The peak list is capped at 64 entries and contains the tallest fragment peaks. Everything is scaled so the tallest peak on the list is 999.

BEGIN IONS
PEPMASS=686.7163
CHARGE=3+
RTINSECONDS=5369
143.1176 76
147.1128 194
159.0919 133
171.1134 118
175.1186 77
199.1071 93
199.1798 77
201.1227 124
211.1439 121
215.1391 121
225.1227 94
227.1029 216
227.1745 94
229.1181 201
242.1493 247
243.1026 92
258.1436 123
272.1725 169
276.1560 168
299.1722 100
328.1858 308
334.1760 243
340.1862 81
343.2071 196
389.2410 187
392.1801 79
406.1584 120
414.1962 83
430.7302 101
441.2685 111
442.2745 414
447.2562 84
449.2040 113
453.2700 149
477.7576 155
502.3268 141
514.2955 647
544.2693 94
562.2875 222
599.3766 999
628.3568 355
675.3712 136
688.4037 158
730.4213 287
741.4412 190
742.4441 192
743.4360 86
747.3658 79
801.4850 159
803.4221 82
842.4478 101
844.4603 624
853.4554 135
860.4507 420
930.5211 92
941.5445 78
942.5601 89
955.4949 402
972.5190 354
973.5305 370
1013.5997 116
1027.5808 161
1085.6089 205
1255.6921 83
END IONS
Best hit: LGYLDIQGLLQNMPLLEK
Conf.: high, 99%
Elemental formula: C94H156N22O27S; Theoretical neutral mass: 2057.1231 Da; Matched intensity: 61%; Bond coverage: 16 of 17; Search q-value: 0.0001; Source protein: LRRCT domain-containing protein (PSYICH_LOCUS9822, A0A9P0D036); Organism: Psylliodes chrysocephalus; Neutral mass: 2057.127 Da
Interpreted peaks:
599.3766  y5
844.4603  y7
860.4507  b8
955.4949  y8-17
973.5305  b9
628.3568  y11^2
972.5190  y8
730.4213  y6
242.1493  internal IQ
334.1760  b3
562.2875  b5
1085.6089  y9
229.1181  internal LD
147.1128  y1
389.2410  y3
276.1560  y2
477.7576  y8-18^2
453.2700  internal PLLE
502.3268  y4
675.3712  b6
201.1227  internal LD-28
258.1436  y2-18
211.1439  internal PL
171.1134  b2
449.2040  internal GYLD
842.4478  b8-18
299.1722  internal IQG
227.1745  internal LL
447.2562  b4
414.1962  internal DIQG
803.4221  b7
392.1801  internal YLD
199.1798  internal LL-28
143.1176  a2

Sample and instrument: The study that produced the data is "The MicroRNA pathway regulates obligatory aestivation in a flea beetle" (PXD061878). Sample: Psylliodes chrysocephalus. Recorded for this sample: material: whole body, adult females (pool of 4). Protease for the digest: trypsin. Data were collected with HCD fragmentation on Q Exactive.